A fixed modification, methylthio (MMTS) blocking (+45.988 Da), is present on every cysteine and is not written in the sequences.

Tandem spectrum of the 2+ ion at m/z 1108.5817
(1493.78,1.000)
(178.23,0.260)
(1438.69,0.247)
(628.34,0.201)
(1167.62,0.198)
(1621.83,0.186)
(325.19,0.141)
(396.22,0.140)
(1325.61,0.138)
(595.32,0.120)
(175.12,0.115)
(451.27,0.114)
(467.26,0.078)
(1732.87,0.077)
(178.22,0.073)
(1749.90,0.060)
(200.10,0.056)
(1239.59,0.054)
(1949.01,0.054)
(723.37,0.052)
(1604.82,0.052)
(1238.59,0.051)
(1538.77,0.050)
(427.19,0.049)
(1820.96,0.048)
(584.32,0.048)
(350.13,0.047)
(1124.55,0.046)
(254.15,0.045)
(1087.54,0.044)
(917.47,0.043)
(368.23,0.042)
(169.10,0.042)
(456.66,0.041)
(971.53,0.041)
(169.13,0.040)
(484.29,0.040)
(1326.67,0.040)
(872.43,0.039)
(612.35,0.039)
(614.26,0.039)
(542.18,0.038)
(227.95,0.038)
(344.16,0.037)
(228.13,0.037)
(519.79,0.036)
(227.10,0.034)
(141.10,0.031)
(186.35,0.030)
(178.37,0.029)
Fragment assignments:
- 141.10: a2
- 169.10: b2
- 175.12: y1
- 200.10: AQ internal
- 228.13: VGA internal
- 254.15: PVG internal
- 325.19: b4
- 368.23: a5
- 396.22: b5
- 451.27: y3
- 467.26: b6
- 595.32: b7
- 723.37: b8
- 1167.62: y9
- 1493.78: y13
- 1604.82: y14-NH3
- 1621.83: y14
- 1732.87: y15-NH3
- 1749.90: y15
- 1949.01: y18
Top hit: APVGAAQQPASAPLFMLDLYR
Estimated confidence: 0.99
Alternative assignments: none
Modified residues: none
Calculated monoisotopic mass: 2215.1460 Da
Error: +1.3 ppm
Matched intensity: 57%
Bond coverage: 10 of 20
Source protein: Bone morphogenetic protein 8B (Bmp8b, P55105)
Protein positions: 61-81
Organism: Mus musculus
Residues the ladder does not order: A1-P2, P9-A12, P13-D18, L19-Y20

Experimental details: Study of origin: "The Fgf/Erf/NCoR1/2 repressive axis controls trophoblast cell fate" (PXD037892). The analysed material came from Mus musculus. Conditions of this sample: strain: TSGFP trophoblast stem cell line; material: trophoblast stem cells; genotype: Tbl1x-3xFlag overexpression; treatment: PD0325901; dose: 3 µM; extract: anti-FLAG co-immunoprecipitation of nuclear extract, on-bead digest; method: Orbitrap Fusion Lumos. Digestion of the proteins employed trypsin. MS2 fragmentation method: HCD.